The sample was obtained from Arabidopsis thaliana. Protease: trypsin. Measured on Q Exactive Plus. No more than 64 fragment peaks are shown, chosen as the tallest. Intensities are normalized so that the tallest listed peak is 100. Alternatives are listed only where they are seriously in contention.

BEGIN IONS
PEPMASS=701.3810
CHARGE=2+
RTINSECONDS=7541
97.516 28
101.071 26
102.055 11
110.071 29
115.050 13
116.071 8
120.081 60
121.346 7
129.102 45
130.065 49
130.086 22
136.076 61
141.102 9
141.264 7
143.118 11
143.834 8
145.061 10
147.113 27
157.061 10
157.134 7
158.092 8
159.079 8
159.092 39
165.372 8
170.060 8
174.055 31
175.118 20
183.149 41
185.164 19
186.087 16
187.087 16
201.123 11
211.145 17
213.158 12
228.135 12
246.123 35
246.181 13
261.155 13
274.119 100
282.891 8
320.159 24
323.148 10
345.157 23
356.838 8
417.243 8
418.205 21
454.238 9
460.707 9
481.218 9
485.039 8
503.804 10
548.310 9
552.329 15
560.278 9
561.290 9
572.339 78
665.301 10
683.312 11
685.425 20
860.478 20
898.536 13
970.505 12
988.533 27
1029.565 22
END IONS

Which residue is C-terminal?
Lysine, i.e. K.

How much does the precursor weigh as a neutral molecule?
The m/z less the proton mass (1.00728), all multiplied by 2, is 1400.747 Da.

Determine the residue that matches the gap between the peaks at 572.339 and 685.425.
Between the peaks lies a gap of 113.086, matching leucine or isoleucine (L/I), for which the residue mass is 113.084.

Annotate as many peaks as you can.
129.10 is y1-H2O | 130.09 is y1-NH3 | 147.11 is y1 | 159.09 is immonium W | 246.12 is a2 | 261.16 is y2 | 274.12 is b2 | 345.16 is internal VMN | 572.34 is y5 | 685.43 is y6 | 898.54 is y8

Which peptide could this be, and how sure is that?
* SWVMNVIPTINK: 99%

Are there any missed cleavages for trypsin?
No missed cleavages.